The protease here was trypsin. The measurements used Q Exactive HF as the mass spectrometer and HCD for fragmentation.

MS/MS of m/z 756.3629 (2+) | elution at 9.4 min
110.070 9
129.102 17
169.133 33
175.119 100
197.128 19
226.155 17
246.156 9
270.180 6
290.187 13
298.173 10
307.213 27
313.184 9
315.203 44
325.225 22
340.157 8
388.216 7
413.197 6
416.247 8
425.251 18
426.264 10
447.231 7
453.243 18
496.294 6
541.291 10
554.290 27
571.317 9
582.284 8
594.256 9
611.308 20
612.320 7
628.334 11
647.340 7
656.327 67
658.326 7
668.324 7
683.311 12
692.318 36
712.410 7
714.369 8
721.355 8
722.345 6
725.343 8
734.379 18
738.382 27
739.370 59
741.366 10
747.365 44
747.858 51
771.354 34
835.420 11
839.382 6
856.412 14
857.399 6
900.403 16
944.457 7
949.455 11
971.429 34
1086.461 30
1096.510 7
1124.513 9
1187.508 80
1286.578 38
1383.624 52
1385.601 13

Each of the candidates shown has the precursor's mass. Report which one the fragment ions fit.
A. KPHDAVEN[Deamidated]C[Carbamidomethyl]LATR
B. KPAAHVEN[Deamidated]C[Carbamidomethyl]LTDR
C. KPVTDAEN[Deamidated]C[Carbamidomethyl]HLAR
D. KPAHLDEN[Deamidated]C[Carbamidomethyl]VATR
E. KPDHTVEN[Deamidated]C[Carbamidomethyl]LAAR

C

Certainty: 0.99
Explained peaks: immonium H = 110.070, int. PV-28 = 169.133, y1 = 175.119, int. PV = 197.128, b2 = 226.155, y2 = 246.156, int. PVT = 298.173, b3-18 = 307.213, b3 = 325.225, b4 = 426.264, y4 = 496.294, b5 = 541.291, y10(2+) = 594.256, y5 = 656.327, y12-18(2+) = 683.311, y12(2+) = 692.318, b7 = 741.366, precursor-18(2+) = 747.365, precursor-17(2+) = 747.858, y6 = 771.354, b8-17 = 839.382, b8 = 856.412, y7 = 900.403, y8 = 971.429, y9 = 1086.461, y10 = 1187.508, y11 = 1286.578, y12 = 1383.624